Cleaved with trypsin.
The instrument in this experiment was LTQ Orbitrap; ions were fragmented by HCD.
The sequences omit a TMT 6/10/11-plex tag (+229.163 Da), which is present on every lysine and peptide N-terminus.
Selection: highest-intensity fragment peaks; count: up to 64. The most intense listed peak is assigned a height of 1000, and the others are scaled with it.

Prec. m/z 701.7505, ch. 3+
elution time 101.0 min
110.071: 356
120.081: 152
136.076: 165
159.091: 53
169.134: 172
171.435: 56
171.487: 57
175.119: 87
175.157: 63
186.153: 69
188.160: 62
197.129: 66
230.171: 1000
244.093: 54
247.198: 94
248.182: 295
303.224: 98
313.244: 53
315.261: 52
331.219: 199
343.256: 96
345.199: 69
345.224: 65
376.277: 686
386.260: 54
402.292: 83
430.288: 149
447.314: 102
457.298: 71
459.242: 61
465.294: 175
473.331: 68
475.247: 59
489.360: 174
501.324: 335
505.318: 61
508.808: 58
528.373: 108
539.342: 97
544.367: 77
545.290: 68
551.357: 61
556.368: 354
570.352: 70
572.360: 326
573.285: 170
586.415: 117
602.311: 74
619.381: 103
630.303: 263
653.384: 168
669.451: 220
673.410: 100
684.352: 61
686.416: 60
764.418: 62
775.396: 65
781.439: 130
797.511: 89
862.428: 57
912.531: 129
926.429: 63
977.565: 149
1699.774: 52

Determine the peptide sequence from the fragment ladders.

At charge 3+, a precursor m/z of 701.7505 gives a neutral mass of 2102.230 Da.

In the y series, reading runs from the C-terminus and begins at water plus a proton (19.018):
y1 376.277: +357.259 = K(+229.16)
y2 539.342: +163.065 = Y
y3 653.384: +114.042 = N
y4 781.439: +128.055 = Q
y6 977.565: +196.126 = possibly P + V (order not shown)
Remaining mass between the last y ion and MH+: 1125.67 = a gap (residues unknown)

b-ion series, N-terminus onward, starting at 1.007 (a proton):
b1 343.256: +342.249 = L/I with the terminal +229.16
b(n) 457.298: +114.042 = a mass that would fit N, or G + G
b(n) 556.368: +99.070 = V
b(n) 669.451: +113.083 = L/I
b(n) 797.511: +128.060 = Q
b(n) 912.531: +115.020 = D

The complement of y 977.565 lies 214.15 from b 912.531: possibly L/I + T (order not shown)

Result: L{114.042}VLQD{214.15}{196.126}QNYK, incomplete where a mass is shown. L is written for L/I.

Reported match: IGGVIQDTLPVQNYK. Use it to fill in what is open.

Gap 114.042 -> GG (114.043)
Gap 214.15 -> TL (214.132)
Gap 196.126 -> PV (196.121)
The whole peptide comes to 2102.214 Da, against 2102.230 measured.

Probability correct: 0.90
Fragment matches: 376.277 [y1]; 539.342 [y2]; 653.384 [y3]; 781.439 [y4]; 977.565 [y6]; 343.256 [b1]; 457.298 [b3]; 556.368 [b4]; 669.451 [b5]; 797.511 [b6]; 912.531 [b7]; 764.418 [y4-17]; 315.261 [a1]; 528.373 [a4]; 136.076 [imm(Y)]; 230.171 [cleaved tag]